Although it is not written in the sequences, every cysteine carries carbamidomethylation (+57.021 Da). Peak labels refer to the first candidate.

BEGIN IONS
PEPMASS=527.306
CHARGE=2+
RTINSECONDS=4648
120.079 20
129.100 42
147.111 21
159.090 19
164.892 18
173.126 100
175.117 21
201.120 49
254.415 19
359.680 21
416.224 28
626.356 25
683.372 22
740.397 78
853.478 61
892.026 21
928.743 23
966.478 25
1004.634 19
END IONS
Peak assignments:
175.117 → y1
416.224 → y4
626.356 → y6
683.372 → y7
740.397 → y8
853.478 → y9
201.120 → b2
173.126 → a2
ID: SILGGPIGPSR [very high]
Calculated monoisotopic mass: 1052.5978 Da; Matched intensity: 61%; Order taken from the database: S1-I2, P6-I7, G8-S10

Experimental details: Sample details: organism: Nicotiana benthamiana. The protease here was trypsin. Peptides were fragmented with HCD and the spectra were recorded on Orbitrap Exploris 480.